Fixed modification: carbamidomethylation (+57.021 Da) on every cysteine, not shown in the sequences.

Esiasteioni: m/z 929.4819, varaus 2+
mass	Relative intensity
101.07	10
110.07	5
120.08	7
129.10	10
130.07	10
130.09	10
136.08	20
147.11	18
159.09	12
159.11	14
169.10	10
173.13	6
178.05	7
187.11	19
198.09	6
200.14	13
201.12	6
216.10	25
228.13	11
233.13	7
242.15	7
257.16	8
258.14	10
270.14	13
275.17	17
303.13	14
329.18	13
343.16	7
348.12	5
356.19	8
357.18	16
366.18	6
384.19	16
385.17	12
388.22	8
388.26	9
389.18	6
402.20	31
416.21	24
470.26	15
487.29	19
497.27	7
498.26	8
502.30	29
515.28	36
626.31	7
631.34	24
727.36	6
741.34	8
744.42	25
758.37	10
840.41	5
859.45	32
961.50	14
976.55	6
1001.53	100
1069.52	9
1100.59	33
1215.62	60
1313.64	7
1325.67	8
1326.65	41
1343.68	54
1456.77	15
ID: VSTNIQDVAADIENIQK
Confidence in the match: very strong, 99%
PTMs: none
Theoretical neutral mass: 1856.9480 Da
Precursor mass error: +0.7 ppm
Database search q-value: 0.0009
From protein: Sorbitol dehydrogenase (LOC104248046, A0A1U7YKM8)
Residues: 228-244
Measured neutral mass: 1856.949 Da
Order taken from the database: V1-S2, T3-N4
Fragment annotation:
- 101.07: Imm-Q
- 129.10: y1-H2O
- 130.09: y1-NH3
- 147.11: y1
- 159.11: a2
- 169.10: b2-H2O
- 187.11: b2
- 198.09: int. TN-H2O
- 200.14: int. NI-CO
- 216.10: int. TN
- 228.13: int. NI
- 242.15: int. IQ
- 257.16: y2-H2O
- 258.14: y2-NH3
- 270.14: b3-H2O
- 275.17: y2
- 303.13: int. STN
- 329.18: int. TNI
- 343.16: int. QDV
- 356.19: int. NIQ
- 357.18: int. IQD
- 384.19: b4-H2O
- 385.17: b4-NH3
- 388.26: y3
- 402.20: b4
- 416.21: int. STNI
- 470.26: int. IENI
- 487.29: a5
- 497.27: b5-H2O
- 498.26: b5-NH3
- 502.30: y4
- 515.28: b5
- 626.31: b6-NH3
- 631.34: y5
- 741.34: b7-NH3
- 744.42: y6
- 758.37: b7
- 840.41: b8-NH3
- 859.45: y7
- 1001.53: y9
- 1100.59: y10
- 1215.62: y11
- 1325.67: y12-H2O
- 1326.65: y12-NH3
- 1343.68: y12
- 1456.77: y13

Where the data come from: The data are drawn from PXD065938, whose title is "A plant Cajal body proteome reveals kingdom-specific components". Sample source (organism): Nicotiana benthamiana. Recorded for this sample: material: leaf; extract: streptavidin-enriched biotinylated proteins; treatment: biotin labelling; method: Q Exactive HF, top7; pooled peak list. Proteolysis: trypsin. Peaks come from MaxQuant's processed lists, in which most multiply charged fragments are given as 1+.